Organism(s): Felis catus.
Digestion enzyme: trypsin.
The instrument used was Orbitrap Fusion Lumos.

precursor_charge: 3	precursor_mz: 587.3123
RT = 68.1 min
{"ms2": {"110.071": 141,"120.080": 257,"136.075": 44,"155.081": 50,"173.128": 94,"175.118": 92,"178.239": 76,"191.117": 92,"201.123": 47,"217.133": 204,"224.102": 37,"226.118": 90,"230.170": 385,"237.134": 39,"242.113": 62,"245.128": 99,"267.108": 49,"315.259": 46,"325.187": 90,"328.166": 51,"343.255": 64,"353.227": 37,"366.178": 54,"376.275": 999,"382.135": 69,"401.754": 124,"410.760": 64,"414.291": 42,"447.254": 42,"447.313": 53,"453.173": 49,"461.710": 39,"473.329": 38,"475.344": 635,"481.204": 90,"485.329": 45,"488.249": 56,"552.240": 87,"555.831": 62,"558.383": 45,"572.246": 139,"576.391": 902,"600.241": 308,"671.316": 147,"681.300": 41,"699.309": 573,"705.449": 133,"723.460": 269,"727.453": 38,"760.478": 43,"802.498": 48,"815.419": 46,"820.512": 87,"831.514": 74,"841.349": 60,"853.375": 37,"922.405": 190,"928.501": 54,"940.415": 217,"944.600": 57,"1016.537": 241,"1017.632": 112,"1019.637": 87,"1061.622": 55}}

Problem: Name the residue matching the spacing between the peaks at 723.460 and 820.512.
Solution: The observed gap, 97.052, agrees with the residue mass of proline (P), 97.053.

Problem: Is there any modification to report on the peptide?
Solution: Yes, this peptide carries a TMT 6/10/11-plex tag on K14.

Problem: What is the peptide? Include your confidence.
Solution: FADEHVPGSPFTVK[TMT6plex] (confidence 99%)

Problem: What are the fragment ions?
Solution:
376.28 y1
576.39 y3
475.34 y2
699.31 b6
230.17 whole tag
600.24 b5
723.46 y4
120.08 imm F
940.42 b9
217.13 PF-CO internal
922.41 b9-H2O
671.32 a6
110.07 imm H
572.25 a5
705.45 y4-H2O
401.75 y5-H2O^2
245.13 PF internal
173.13 TV-CO internal
191.12 a2
481.20 DEHV internal
820.51 y5
382.14 DEH internal
410.76 y5^2
242.11 PGS internal
1061.62 y8
366.18 EHV internal
155.08 PG internal
453.17 ADEH internal
267.11 EH internal
802.50 y5-H2O
201.12 TV internal
558.38 y3-H2O
681.30 b6-H2O
461.71 b9-H2O^2
237.13 HV internal
353.23 y4-H2O^2
224.10 PGS-H2O internal
853.38 b8

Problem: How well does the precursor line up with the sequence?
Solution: By calculation the m/z is 587.3121, which means an error of +0.4 ppm.

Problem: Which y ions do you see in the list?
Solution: y1, y2, y3, y4, y5 and y8.

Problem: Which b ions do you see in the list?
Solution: b5, b6, b8 and b9.